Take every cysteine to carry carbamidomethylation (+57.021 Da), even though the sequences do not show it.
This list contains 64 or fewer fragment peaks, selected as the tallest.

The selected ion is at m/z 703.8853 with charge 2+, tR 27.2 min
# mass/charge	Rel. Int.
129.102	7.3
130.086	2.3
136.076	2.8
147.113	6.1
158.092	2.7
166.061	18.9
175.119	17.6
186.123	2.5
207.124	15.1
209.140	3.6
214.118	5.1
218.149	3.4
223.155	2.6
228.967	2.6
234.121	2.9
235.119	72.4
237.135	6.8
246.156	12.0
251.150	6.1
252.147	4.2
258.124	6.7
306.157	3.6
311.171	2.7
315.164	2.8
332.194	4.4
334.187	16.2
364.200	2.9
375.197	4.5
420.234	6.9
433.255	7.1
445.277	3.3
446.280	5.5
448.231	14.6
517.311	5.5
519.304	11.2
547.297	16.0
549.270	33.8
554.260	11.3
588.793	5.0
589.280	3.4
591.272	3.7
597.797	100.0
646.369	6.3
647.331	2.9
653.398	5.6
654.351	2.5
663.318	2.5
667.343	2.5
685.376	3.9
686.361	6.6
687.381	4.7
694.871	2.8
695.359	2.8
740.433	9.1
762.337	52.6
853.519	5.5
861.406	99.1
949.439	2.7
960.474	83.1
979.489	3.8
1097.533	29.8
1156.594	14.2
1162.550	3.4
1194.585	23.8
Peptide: VTTDHISPAGPIAK, probable, 90%
Elemental formula: C62H103N17O20 | Monoisotopic mass: 1405.7565 Da | Precursor mass error: -0.3 ppm | Bond coverage: 7 of 13 | Neutral mass: 1405.756 Da | Stretches of unproven order: T2-H5, P8-G10, P11-I12
Fragment matches: 554.260: b5; 740.433: y8; 129.102: y1-H2O; 147.113: y1; 653.398: y7; 853.519: y9; 979.489: b10; 218.149: y2; 694.871: precursor-H2O 2+; 654.351: y13 2+; 667.343: b6; 130.086: y1-NH3

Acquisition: Enzyme: trypsin. Tandem mass spectra were obtained on Orbitrap Exploris 480 by means of HCD fragmentation.